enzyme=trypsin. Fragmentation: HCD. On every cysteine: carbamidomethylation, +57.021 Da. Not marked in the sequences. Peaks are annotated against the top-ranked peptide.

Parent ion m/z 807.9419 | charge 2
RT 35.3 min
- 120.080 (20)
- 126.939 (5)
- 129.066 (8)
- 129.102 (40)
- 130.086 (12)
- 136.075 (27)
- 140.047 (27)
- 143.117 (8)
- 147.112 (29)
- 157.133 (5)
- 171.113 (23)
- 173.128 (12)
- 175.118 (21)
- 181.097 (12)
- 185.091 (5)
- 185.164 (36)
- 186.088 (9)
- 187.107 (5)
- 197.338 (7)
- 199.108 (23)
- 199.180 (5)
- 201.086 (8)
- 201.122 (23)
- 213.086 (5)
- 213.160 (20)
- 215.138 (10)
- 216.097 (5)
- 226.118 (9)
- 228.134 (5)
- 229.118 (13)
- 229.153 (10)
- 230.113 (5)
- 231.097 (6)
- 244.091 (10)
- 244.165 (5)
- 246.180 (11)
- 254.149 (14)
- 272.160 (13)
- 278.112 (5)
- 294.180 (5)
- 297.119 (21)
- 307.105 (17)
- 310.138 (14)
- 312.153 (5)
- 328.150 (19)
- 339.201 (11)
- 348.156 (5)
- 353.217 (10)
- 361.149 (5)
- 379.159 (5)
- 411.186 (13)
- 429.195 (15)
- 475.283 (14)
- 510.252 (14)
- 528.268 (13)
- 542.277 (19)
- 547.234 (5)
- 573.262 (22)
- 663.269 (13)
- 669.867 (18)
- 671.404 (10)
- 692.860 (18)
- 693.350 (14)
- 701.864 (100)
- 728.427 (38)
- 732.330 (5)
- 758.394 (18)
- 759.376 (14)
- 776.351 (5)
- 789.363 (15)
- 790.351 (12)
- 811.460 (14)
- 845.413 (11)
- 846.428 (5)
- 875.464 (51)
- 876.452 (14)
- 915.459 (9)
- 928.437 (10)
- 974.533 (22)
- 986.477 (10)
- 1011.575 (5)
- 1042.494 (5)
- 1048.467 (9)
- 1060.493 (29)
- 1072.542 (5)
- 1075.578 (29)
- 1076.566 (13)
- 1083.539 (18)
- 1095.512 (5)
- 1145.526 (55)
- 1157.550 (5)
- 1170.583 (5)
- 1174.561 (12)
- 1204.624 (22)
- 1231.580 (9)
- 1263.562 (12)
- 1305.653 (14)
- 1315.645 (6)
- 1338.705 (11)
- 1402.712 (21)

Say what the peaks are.
147.112 is y1 +K | 246.180 is y2 +V | 475.283 is y4 +TQ | 671.404 is y6 +PV | 728.427 is y7 +G | 875.464 is y8 +M(ox) | 974.533 is y9 +V | 1075.578 is y10 +T | 1204.624 is y11 +E | 1305.653 is y12 +T | 1402.712 is y13 +P | 701.864 is y13²⁺ | 758.394 is y14²⁺ +L | 213.160 is b2 +VL | 129.102 is y1-H2O | 130.086 is y1-NH3 | 229.153 is y2-NH3 | 811.460 is y8-CH4SO | 1011.575 is y10-CH4SO | 669.867 is y13-CH4SO²⁺ | 692.860 is y13-H2O²⁺ | 693.350 is y13-NH3²⁺ | 185.164 is a2 | 254.149 is GPV internal | 310.138 is PTE-H2O internal | 328.150 is PTE internal | 348.156 is TVM(ox) internal | 429.195 is PTET internal | 528.268 is PTETV internal

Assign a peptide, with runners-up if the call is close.
VLPTETVM(ox)GPVTQVK
Confidence in the match: 0.99

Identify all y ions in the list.
y1, y2, y4, y6, y7, y8, y9, y10, y11, y12, y13 and y14.

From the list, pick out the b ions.
b2.

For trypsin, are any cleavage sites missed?
Missed sites: 0.